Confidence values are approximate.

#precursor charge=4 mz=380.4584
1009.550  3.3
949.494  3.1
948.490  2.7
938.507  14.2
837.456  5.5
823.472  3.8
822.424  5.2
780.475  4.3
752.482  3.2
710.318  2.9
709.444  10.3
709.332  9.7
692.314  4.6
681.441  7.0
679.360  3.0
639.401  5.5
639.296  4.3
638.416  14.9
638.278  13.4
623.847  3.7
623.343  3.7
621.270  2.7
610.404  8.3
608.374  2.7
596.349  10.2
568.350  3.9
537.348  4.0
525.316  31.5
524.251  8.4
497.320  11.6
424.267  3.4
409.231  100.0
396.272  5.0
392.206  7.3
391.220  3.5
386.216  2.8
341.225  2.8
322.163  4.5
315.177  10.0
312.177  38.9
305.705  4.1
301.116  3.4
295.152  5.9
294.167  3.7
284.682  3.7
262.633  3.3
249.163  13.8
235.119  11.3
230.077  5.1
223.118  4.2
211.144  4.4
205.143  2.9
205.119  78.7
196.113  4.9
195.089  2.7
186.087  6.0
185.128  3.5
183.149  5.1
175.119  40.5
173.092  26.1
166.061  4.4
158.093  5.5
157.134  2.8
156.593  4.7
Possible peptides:
1. TATGRPILANDPHR	0.99
Modified residues: none | Formula: C64H107N23O20 | Theoretical neutral mass: 1517.8063 Da | Precursor mass error: -1.2 ppm | Matched intensity: 63% | Bonds covered: 8 of 13 | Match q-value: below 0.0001 | Protein's organism: Cupriavidus metallidurans | Precursor neutral mass: 1517.804 Da | Order not fixed by the main ion series: T1-A2, G4-I7, A9-N10
Interpreted peaks: 175.12 y1 | 312.18 y2 | 156.59 y2²⁺ | 409.23 y3 | 205.12 y3²⁺ | 262.63 y4²⁺ | 709.33 y6 | 822.42 y7 | 623.34 y11²⁺ | 173.09 b2 | 158.09 y1-NH3 | 294.17 y2-H2O | 295.15 y2-NH3 | 391.22 y3-H2O | 392.21 y3-NH3 | 621.27 y5-NH3 | 692.31 y6-NH3 | 157.13 int(LA-CO) | 183.15 int(PI-CO) | 185.13 int(LA) | 186.09 int(AN) | 211.14 int(PI) | 230.08 int(ND) | 235.12 int(PH) | 301.12 int(AND) | 315.18 int(TGR) | 386.22 int(ATGR) | 424.27 int(GRPI) | 623.85 y11²⁺ M+1

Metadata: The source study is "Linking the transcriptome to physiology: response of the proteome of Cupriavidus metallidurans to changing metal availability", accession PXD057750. The analysed material came from Cupriavidus metallidurans CH34. Experimental condition: medium: Tris-buffered mineral salt medium with sodium gluconate. Peptides were generated by digestion with trypsin. Fragmentation was carried out by HCD, with Orbitrap Exploris 480 as the instrument.